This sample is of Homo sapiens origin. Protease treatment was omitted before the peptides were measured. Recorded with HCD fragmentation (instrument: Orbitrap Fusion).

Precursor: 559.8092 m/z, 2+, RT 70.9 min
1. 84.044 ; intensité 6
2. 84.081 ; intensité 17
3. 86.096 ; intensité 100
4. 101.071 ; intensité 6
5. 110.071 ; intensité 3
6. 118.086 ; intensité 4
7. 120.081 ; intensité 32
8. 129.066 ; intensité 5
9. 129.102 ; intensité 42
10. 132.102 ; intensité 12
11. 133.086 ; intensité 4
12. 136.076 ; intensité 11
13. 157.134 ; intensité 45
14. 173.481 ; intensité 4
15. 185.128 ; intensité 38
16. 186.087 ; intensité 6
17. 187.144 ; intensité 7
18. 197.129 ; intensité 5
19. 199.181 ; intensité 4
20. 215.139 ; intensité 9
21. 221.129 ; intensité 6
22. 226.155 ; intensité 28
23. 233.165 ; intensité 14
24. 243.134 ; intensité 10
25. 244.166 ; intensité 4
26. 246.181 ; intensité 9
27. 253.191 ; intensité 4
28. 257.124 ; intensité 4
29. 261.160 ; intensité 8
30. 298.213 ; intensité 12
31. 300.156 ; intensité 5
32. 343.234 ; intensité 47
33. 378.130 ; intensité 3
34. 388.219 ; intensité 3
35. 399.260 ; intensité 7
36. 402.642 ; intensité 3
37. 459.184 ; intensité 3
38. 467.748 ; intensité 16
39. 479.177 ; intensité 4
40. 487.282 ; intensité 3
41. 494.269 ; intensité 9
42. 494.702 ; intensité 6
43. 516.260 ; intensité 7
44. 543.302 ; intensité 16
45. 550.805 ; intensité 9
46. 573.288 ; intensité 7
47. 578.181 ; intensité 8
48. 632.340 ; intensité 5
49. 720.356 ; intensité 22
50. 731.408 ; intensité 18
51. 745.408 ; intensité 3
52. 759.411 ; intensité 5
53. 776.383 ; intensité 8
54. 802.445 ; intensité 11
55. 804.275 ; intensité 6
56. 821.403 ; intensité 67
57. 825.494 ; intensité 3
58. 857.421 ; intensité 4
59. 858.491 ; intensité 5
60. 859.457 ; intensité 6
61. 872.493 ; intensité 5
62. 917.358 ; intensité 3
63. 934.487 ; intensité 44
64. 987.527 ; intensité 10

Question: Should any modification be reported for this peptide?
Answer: Nope.

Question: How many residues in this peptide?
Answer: Number of residues: 10.

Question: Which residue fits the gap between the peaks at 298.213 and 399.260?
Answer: The distance between the peaks is 101.047, which fits the residue mass of threonine (T), 101.048.

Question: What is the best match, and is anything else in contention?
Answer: ALITFDDPKV [firm]

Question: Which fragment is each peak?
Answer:
* 86.096 = imm(L/I)
* 821.403 = y7
* 343.234 = y3
* 157.134 = a2
* 934.487 = y8
* 185.128 = b2
* 120.081 = imm(F)
* 226.155 = PK internal
* 720.356 = y6
* 84.081 = imm(K-NH3)
* 467.748 = y8²⁺
* 298.213 = b3
* 246.181 = y2
* 550.805 = precursor-H2O²⁺
* 215.139 = IT internal
* 776.383 = b7
* 573.288 = y5
* 187.144 = IT-CO internal
* 399.260 = b4
* 197.129 = IT-H2O internal
* 118.086 = y1
* 479.177 = TFDD internal
* 378.130 = FDD internal

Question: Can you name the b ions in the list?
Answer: b2, b3, b4 and b7.

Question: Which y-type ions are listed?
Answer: y1, y2, y3, y5, y6, y7 and y8.